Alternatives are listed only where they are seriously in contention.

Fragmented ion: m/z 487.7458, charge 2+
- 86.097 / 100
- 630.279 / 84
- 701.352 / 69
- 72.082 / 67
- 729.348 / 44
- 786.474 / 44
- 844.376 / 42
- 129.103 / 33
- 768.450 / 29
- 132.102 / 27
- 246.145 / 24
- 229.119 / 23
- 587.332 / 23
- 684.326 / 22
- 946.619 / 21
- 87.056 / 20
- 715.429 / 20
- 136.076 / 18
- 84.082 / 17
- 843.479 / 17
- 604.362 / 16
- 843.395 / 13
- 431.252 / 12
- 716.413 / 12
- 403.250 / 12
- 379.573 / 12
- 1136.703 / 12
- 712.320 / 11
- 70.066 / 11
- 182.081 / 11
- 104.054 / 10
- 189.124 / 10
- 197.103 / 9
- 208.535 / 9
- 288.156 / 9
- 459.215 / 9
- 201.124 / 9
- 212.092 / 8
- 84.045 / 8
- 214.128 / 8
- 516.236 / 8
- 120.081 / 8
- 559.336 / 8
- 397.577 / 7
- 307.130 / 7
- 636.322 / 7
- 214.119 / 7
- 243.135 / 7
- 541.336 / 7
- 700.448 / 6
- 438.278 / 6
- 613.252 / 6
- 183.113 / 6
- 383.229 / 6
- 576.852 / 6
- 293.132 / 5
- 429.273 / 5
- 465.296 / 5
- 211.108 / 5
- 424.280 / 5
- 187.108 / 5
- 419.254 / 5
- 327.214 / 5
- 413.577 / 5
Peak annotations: [(72.082, "immonium V"), (86.097, "immonium L/I"), (87.056, "immonium N"), (104.054, "immonium M"), (132.102, "y1"), (197.103, "b2-NH3"), (214.119, "NV internal"), (214.128, "b2"), (229.119, "y2-NH3"), (246.145, "y2"), (307.130, "b6-NH3²⁺"), (459.215, "b4"), (516.236, "b5"), (613.252, "b6-NH3"), (630.279, "b6"), (701.352, "a7"), (712.320, "b7-NH3"), (729.348, "b7"), (843.395, "b8")]
Best match: GRNMGNVNL 0.99
Modifications: none
Molecular formula: C38H67N15O13S
Calculated mass: 973.4763 Da
Error: +0.7 ppm
Bonds covered: 6 of 8
Protein match: Rho GTPase-activating protein 29 (ARHGAP29, Q52LW3)
Position in protein: 1036-1044
Species: Homo sapiens
Measured neutral mass: 973.477 Da

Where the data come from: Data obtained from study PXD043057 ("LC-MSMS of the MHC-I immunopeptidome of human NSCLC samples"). Origin (species): Homo sapiens. Recorded for this sample: material: lung tumor tissue; clinical group: non-small cell lung carcinoma; extract: MHC class I immunoprecipitation (W6/32), eluted peptides. Proteolytic digestion was not part of the sample preparation. The mass spectrometer used for acquisition was orbitrap.